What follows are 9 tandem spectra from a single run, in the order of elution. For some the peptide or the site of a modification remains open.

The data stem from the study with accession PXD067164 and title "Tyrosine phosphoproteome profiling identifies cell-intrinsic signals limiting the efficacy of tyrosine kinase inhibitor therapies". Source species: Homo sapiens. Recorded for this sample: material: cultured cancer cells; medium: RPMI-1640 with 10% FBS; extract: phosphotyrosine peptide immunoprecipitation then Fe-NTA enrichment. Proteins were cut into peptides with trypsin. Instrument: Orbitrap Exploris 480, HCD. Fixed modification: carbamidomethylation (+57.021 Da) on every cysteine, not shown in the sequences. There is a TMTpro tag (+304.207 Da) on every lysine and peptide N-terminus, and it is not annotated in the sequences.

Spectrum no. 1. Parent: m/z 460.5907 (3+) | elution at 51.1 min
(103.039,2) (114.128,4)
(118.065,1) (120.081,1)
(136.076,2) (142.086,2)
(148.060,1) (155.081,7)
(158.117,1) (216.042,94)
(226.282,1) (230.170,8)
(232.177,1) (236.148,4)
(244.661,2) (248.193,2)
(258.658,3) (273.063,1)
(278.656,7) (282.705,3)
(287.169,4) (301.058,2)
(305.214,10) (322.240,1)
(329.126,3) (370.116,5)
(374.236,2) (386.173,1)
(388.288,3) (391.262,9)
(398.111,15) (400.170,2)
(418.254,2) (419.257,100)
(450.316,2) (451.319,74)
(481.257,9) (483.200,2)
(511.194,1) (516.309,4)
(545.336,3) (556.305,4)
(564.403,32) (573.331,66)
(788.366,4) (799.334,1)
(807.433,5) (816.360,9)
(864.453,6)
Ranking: no reliable match

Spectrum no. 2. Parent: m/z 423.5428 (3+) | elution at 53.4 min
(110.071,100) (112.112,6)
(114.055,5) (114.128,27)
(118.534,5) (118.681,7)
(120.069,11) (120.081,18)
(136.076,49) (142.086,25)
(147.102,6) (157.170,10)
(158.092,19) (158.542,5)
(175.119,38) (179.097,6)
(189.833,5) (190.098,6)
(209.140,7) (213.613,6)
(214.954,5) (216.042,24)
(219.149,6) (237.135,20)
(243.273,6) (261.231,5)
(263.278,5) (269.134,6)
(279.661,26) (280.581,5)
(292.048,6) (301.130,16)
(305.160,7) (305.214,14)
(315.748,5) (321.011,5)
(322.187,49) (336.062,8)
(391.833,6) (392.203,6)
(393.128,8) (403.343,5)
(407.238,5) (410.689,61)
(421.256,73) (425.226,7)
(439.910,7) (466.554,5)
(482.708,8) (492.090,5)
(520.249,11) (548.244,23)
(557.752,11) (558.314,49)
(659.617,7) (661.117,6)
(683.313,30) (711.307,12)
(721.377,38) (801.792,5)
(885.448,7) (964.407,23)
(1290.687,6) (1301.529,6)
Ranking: unassigned

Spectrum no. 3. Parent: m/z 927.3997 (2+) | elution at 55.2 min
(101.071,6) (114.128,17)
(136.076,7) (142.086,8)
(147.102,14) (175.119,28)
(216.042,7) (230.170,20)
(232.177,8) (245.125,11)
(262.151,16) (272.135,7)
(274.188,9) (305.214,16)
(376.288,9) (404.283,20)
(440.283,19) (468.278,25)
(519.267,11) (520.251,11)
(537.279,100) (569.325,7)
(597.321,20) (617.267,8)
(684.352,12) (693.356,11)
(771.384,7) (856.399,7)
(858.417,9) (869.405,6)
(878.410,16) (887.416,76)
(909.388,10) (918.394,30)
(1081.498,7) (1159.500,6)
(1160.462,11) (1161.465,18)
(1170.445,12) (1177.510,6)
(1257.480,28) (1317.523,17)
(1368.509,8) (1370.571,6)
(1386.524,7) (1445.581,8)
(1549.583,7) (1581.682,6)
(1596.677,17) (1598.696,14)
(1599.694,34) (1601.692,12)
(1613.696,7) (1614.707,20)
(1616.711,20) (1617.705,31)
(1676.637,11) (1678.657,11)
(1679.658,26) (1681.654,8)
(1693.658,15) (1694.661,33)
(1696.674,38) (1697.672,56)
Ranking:
1. YESSSY(ph)TDQFSR, probability 99%
Bonds covered: 9 of 11 | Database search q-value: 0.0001
Peak labels:
(101.071,6)[imm Q] (114.128,17)[n/a]
(136.076,7)[imm Y] (142.086,8)[n/a]
(147.102,14)[n/a] (175.119,28)[y1]
(216.042,7)[imm Y(ph)] (230.170,20)[n/a]
(232.177,8)[n/a] (245.125,11)[y2-NH3]
(262.151,16)[y2] (272.135,7)[n/a]
(274.188,9)[n/a] (305.214,16)[cleaved tag]
(376.288,9)[n/a] (404.283,20)[n/a]
(440.283,19)[a1] (468.278,25)[b1]
(519.267,11)[y4-H2O] (520.251,11)[y4-NH3]
(537.279,100)[y4] (569.325,7)[a2]
(597.321,20)[b2] (617.267,8)[n/a]
(684.352,12)[b3] (693.356,11)[n/a]
(771.384,7)[b4] (856.399,7)[n/a]
(858.417,9)[b5] (869.405,6)[n/a]
(878.410,16)[precursor-H3PO4²⁺] (887.416,76)[n/a]
(909.388,10)[n/a] (918.394,30)[precursor-H2O²⁺]
(1081.498,7)[n/a] (1159.500,6)[n/a]
(1160.462,11)[n/a] (1161.465,18)[n/a]
(1170.445,12)[y9] (1177.510,6)[n/a]
(1257.480,28)[y10] (1317.523,17)[b8]
(1368.509,8)[y11-H2O] (1370.571,6)[n/a]
(1386.524,7)[y11] (1445.581,8)[b9]
(1549.583,7)[n/a] (1581.682,6)[n/a]
(1596.677,17)[n/a] (1598.696,14)[n/a]
(1599.694,34)[n/a] (1601.692,12)[n/a]
(1613.696,7)[n/a] (1614.707,20)[n/a]
(1616.711,20)[n/a] (1617.705,31)[n/a]
(1676.637,11)[n/a] (1678.657,11)[n/a]
(1679.658,26)[n/a] (1681.654,8)[n/a]
(1693.658,15)[n/a] (1694.661,33)[n/a]
(1696.674,38)[n/a] (1697.672,56)[n/a]

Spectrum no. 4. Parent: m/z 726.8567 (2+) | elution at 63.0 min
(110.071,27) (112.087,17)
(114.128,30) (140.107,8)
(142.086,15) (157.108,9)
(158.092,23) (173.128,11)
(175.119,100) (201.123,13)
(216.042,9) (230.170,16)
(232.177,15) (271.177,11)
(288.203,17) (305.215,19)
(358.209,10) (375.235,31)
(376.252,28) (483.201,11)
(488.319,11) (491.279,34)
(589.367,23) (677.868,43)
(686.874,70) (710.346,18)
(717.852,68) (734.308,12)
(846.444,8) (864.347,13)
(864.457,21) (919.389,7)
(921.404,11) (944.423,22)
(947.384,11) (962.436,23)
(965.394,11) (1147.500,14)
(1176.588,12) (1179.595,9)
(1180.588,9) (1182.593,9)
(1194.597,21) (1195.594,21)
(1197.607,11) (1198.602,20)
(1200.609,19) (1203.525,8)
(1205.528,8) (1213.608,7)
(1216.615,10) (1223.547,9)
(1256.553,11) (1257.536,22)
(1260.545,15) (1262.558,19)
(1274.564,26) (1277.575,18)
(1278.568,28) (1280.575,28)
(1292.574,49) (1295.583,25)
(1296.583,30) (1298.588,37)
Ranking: not identified

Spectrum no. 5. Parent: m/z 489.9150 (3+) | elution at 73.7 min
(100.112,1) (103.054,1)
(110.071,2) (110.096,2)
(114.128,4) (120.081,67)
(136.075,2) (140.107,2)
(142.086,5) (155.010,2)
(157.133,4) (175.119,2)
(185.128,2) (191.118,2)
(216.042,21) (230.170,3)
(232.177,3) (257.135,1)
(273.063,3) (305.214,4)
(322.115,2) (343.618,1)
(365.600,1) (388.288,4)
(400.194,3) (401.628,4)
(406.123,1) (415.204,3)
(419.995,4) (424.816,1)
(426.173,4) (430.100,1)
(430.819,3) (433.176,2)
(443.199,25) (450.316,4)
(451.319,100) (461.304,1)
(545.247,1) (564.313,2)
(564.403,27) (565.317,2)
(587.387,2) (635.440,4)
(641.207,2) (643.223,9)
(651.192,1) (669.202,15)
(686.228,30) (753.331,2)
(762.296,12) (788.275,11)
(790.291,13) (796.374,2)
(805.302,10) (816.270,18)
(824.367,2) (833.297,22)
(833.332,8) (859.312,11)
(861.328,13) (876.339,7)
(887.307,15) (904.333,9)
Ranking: no confident match

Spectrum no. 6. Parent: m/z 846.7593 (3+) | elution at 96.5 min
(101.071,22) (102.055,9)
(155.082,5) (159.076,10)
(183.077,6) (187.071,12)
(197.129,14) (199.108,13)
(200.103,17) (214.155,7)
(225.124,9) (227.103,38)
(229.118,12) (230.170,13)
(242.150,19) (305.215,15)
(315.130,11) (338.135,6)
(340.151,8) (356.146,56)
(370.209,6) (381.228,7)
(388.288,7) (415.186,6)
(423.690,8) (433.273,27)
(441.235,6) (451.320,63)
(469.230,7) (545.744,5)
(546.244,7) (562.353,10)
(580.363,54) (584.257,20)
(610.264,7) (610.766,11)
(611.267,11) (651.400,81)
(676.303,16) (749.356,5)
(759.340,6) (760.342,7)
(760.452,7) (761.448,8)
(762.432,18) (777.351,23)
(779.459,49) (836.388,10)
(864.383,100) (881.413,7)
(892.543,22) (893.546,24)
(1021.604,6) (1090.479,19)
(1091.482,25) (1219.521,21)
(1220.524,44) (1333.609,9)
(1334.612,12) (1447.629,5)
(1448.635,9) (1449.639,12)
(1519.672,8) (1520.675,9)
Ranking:
1. QY(ph)TSPEEIDAQLQAEK, probability 99%
Bonds covered: 12 of 15 | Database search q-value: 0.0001
Peak labels:
(101.071,22)[imm Q] (102.055,9)[imm E]
(155.082,5)[n/a] (159.076,10)[internal DA-CO]
(183.077,6)[n/a] (187.071,12)[internal DA]
(197.129,14)[n/a] (199.108,13)[internal PE-CO]
(200.103,17)[internal AQ] (214.155,7)[internal QL-CO]
(225.124,9)[n/a] (227.103,38)[internal PE]
(229.118,12)[internal ID] (230.170,13)[n/a]
(242.150,19)[internal QL] (305.215,15)[cleaved tag]
(315.130,11)[internal DAQ] (338.135,6)[internal PEE-H2O]
(340.151,8)[n/a] (356.146,56)[internal PEE]
(370.209,6)[internal QLQ] (381.228,7)[y4-H2O²⁺]
(388.288,7)[n/a] (415.186,6)[internal TSPE]
(423.690,8)[n/a] (433.273,27)[b1]
(441.235,6)[n/a] (451.320,63)[y1]
(469.230,7)[internal PEEI] (545.744,5)[n/a]
(546.244,7)[n/a] (562.353,10)[y2-H2O]
(580.363,54)[y2] (584.257,20)[internal PEEID]
(610.264,7)[n/a] (610.766,11)[n/a]
(611.267,11)[n/a] (651.400,81)[y3]
(676.303,16)[b2] (749.356,5)[a3]
(759.340,6)[b3-H2O] (760.342,7)[n/a]
(760.452,7)[n/a] (761.448,8)[y4-H2O]
(762.432,18)[y4-NH3] (777.351,23)[b3]
(779.459,49)[y4] (836.388,10)[a4]
(864.383,100)[b4] (881.413,7)[n/a]
(892.543,22)[y5] (893.546,24)[y5 iso1]
(1021.604,6)[n/a] (1090.479,19)[b6]
(1091.482,25)[b6 iso1] (1219.521,21)[b7]
(1220.524,44)[n/a] (1333.609,9)[n/a]
(1334.612,12)[n/a] (1447.629,5)[b9]
(1448.635,9)[n/a] (1449.639,12)[n/a]
(1519.672,8)[n/a] (1520.675,9)[n/a]

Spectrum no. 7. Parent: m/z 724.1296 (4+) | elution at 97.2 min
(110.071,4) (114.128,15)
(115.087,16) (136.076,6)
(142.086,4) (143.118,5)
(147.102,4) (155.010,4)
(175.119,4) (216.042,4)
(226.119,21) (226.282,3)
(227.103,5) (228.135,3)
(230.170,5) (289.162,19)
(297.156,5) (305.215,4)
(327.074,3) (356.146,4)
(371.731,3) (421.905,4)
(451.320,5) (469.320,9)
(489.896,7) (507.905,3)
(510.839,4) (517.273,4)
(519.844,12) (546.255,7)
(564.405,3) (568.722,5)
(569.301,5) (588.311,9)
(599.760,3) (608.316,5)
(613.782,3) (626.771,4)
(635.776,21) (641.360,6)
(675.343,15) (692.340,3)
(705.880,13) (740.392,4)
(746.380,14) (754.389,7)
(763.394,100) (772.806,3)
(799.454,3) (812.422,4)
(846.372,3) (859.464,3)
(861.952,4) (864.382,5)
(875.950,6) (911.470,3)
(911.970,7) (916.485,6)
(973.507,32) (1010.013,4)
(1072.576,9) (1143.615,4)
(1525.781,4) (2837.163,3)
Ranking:
1. KTVTY(ph)EDPQAVGGLASALDNR, probability 99%
Bonds covered: 16 of 20 | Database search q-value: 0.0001
Peak labels:
(110.071,4)[n/a] (114.128,15)[n/a]
(115.087,16)[n/a] (136.076,6)[imm Y]
(142.086,4)[n/a] (143.118,5)[n/a]
(147.102,4)[n/a] (155.010,4)[n/a]
(175.119,4)[y1] (216.042,4)[imm Y(ph)]
(226.119,21)[internal PQ] (226.282,3)[n/a]
(227.103,5)[n/a] (228.135,3)[internal AVG]
(230.170,5)[n/a] (289.162,19)[y2]
(297.156,5)[internal PQA] (305.215,4)[cleaved tag]
(327.074,3)[n/a] (356.146,4)[n/a]
(371.731,3)[n/a] (421.905,4)[n/a]
(451.320,5)[n/a] (469.320,9)[b3²⁺]
(489.896,7)[n/a] (507.905,3)[n/a]
(510.839,4)[b4-H2O²⁺] (517.273,4)[y4]
(519.844,12)[b4²⁺] (546.255,7)[n/a]
(564.405,3)[n/a] (568.722,5)[n/a]
(569.301,5)[n/a] (588.311,9)[y5]
(599.760,3)[n/a] (608.316,5)[n/a]
(613.782,3)[n/a] (626.771,4)[n/a]
(635.776,21)[n/a] (641.360,6)[b5²⁺]
(675.343,15)[y6] (692.340,3)[n/a]
(705.880,13)[b6²⁺] (740.392,4)[n/a]
(746.380,14)[y7] (754.389,7)[b7-H2O²⁺]
(763.394,100)[b7²⁺] (772.806,3)[n/a]
(799.454,3)[n/a] (812.422,4)[n/a]
(846.372,3)[n/a] (859.464,3)[y8]
(861.952,4)[n/a] (864.382,5)[n/a]
(875.950,6)[b9²⁺] (911.470,3)[b10²⁺]
(911.970,7)[n/a] (916.485,6)[y9]
(973.507,32)[y10] (1010.013,4)[n/a]
(1072.576,9)[y11] (1143.615,4)[y12]
(1525.781,4)[b7] (2837.163,3)[n/a]

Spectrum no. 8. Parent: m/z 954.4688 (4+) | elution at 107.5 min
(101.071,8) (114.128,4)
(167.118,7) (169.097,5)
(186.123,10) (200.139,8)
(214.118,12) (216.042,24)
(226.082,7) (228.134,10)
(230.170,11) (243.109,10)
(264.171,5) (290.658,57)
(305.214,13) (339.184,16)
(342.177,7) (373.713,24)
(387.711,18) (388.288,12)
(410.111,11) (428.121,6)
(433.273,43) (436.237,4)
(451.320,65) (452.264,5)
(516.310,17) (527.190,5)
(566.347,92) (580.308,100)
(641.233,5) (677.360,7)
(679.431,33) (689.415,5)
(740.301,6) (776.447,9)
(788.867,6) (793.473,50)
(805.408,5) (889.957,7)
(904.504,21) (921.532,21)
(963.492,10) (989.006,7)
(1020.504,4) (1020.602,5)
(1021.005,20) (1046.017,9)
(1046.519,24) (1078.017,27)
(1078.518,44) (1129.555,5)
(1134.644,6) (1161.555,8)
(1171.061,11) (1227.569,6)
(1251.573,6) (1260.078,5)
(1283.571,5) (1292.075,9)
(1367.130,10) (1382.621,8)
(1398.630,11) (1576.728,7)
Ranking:
1. QM(ox)PPPPPCPGRELFDDPSY(ph)VNVQNLDK, probability 80%
2. QM(ox)PPPPPCPGRELFDDPS(ph)YVNVQNLDK, probability 10%
Peak labels under the best match:
(101.071,8)[imm Q] (114.128,4)[n/a]
(167.118,7)[n/a] (169.097,5)[n/a]
(186.123,10)[internal VN-CO] (200.139,8)[internal VQ-CO]
(214.118,12)[internal VN] (216.042,24)[imm Y(ph)]
(226.082,7)[n/a] (228.134,10)[internal VQ]
(230.170,11)[n/a] (243.109,10)[internal QN]
(264.171,5)[n/a] (290.658,57)[n/a]
(305.214,13)[cleaved tag] (339.184,16)[n/a]
(342.177,7)[internal NVQ] (373.713,24)[n/a]
(387.711,18)[n/a] (388.288,12)[n/a]
(410.111,11)[internal PSY(ph)-H2O] (428.121,6)[internal PSY(ph)]
(433.273,43)[b1] (436.237,4)[n/a]
(451.320,65)[y1] (452.264,5)[y5-H2O²⁺]
(516.310,17)[b2-CH4SO] (527.190,5)[internal PSY(ph)V]
(566.347,92)[y2] (580.308,100)[b2]
(641.233,5)[internal PSY(ph)VN] (677.360,7)[b3]
(679.431,33)[y3] (689.415,5)[n/a]
(740.301,6)[internal PSY(ph)VNV] (776.447,9)[y4-NH3]
(788.867,6)[n/a] (793.473,50)[y4]
(805.408,5)[n/a] (889.957,7)[n/a]
(904.504,21)[y5-NH3] (921.532,21)[y5]
(963.492,10)[n/a] (989.006,7)[n/a]
(1020.504,4)[b15²⁺] (1020.602,5)[y6]
(1021.005,20)[n/a] (1046.017,9)[n/a]
(1046.519,24)[n/a] (1078.017,27)[b16²⁺]
(1078.518,44)[b16²⁺ iso1] (1129.555,5)[n/a]
(1134.644,6)[y7] (1161.555,8)[b18-NH3²⁺]
(1171.061,11)[n/a] (1227.569,6)[n/a]
(1251.573,6)[n/a] (1260.078,5)[n/a]
(1283.571,5)[n/a] (1292.075,9)[n/a]
(1367.130,10)[y20-NH3²⁺] (1382.621,8)[n/a]
(1398.630,11)[n/a] (1576.728,7)[n/a]

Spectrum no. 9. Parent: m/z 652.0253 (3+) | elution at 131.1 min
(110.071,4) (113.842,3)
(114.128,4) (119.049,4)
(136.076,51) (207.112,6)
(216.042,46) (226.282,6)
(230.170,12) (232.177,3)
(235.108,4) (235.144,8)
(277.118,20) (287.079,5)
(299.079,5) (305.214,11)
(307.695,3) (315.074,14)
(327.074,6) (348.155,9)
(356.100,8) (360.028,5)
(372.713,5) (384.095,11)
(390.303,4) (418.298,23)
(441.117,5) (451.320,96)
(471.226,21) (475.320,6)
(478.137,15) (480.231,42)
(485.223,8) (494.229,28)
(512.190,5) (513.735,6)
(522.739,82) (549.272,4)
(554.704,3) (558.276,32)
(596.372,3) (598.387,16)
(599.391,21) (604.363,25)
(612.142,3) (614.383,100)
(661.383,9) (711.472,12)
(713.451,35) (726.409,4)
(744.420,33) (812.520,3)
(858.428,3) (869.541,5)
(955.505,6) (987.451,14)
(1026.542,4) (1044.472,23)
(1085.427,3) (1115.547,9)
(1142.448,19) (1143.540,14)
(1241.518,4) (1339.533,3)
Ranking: no confident match